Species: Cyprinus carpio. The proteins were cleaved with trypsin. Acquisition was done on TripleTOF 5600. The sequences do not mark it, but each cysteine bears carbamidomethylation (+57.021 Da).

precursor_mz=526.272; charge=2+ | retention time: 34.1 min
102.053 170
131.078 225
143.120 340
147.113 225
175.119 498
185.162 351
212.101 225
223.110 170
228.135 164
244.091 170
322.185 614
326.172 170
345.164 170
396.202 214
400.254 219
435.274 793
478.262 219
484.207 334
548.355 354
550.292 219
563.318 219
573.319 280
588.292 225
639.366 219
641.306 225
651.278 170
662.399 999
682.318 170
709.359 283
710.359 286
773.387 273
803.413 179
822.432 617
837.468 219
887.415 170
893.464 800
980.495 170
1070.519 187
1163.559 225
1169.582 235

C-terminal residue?
Arginine, written R.

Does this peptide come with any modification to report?
None.

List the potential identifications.
ASACNLIFR [99%]

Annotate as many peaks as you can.
mz,ion
175.119,y1
322.185,y2
435.274,y3
548.355,y4
662.399,y5
822.432,y6
893.464,y7
980.495,y8
212.101,b3-H2O
228.135,internal-NL

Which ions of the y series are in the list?
y1, y2, y3, y4, y5, y6, y7 and y8.

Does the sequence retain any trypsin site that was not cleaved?
Zero.

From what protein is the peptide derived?
Calcium-transporting ATPase (A0A8C2EJY1), residues 466 to 474 (shared; other genes: 7).